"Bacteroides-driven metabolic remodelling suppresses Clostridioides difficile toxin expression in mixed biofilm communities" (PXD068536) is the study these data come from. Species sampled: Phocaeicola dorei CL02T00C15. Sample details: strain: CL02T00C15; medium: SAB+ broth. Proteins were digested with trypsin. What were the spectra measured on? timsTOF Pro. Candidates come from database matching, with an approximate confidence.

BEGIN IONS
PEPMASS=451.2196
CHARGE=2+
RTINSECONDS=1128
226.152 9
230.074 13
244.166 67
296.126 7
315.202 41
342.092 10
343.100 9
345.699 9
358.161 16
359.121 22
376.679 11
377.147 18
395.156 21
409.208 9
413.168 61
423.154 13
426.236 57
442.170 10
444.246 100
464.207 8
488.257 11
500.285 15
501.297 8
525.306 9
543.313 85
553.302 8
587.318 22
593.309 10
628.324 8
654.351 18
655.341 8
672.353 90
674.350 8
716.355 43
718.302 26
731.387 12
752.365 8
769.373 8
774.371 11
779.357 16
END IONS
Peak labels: 244.166 = y2 +PK | 315.202 = y3 +A | 444.246 = y4 +E | 543.313 = y5 +V | 672.353 = y6 +E | 230.074 = b2 +DN | 359.121 = b3 +E | 426.236 = y4-H2O | 525.306 = y5-H2O | 654.351 = y6-H2O | 769.373 = y7-NH3 | 342.092 = b3-NH3 | 358.161 = EVE internal
Interpretation: DNEVEAPK 99%
Molecular formula: C37H60N10O16
Calculated mass: 900.4189 Da
Precursor neutral mass: 900.425 Da